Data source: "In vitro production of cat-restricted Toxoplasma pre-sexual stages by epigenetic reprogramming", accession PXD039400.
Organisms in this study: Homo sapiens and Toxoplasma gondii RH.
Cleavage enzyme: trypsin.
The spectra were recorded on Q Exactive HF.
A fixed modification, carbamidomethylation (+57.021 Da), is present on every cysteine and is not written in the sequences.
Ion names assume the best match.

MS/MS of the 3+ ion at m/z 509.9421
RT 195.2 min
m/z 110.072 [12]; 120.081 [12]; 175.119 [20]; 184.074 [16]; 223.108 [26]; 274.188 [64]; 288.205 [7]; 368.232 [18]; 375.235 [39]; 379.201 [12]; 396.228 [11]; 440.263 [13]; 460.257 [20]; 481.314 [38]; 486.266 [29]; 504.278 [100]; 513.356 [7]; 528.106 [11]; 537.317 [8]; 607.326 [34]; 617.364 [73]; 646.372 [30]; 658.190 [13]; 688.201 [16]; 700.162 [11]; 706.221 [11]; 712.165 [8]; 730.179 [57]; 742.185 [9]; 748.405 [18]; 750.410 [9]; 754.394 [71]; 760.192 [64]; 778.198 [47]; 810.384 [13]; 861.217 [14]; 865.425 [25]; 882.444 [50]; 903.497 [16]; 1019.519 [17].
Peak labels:
- y1 +R, 175.119
- y2 +V, 274.188
- y4 +AD, 460.257
- y5 +F, 607.326
- y6 +F, 754.394
- y7 +Q, 882.444
- y8 +H, 1019.519
- b4, 396.228
- b6 +IH, 646.372
- y7-NH3, 865.425
- b4-NH3, 379.201
- b8-H2O, 903.497
- a4, 368.232
- parent-NH3^3, 504.278
- imm H, 110.072
- imm F, 120.081
Best candidate: KN[-17.0265]GLIHQFFADVR
Match probability: 65%
Neutral mass: 1526.804 Da